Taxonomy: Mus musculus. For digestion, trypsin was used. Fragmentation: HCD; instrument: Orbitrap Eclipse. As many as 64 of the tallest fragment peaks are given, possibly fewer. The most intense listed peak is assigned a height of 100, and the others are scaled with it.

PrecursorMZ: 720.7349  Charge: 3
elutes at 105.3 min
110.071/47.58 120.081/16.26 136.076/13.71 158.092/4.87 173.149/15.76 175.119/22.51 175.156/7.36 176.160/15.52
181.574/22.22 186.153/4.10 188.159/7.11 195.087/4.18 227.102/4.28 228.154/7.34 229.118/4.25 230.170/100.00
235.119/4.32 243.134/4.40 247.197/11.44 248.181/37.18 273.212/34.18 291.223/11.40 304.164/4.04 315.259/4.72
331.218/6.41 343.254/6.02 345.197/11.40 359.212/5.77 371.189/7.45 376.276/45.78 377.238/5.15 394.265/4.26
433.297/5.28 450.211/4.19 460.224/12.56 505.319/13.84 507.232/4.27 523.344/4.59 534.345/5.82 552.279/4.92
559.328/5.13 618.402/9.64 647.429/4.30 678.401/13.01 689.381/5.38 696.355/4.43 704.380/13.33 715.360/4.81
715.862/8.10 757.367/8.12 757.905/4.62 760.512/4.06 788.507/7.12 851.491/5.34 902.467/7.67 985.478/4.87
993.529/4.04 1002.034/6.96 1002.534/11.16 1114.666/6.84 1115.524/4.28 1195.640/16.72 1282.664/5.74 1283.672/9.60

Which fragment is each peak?
376.276: y1 +K[+229.1629], 505.319: y2 +E, 618.402: y3 +L, 788.507: y5 +GL, 345.197: b1 +[+229.1629]-D, 460.224: b2 +D, 715.360: b11 2+, 757.367: b5-NH3, 985.478: b7-NH3, 230.170: whole tag, 715.862: b11 2+ 13C

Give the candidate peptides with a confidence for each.
[+229.1629]-DDTGRVEELQGLLEK[+229.1629]
Confidence: 99%
Could also be: none close

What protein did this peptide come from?
Liprin-alpha 4 (Ppfia4, B8QI36), residues 223 to 237.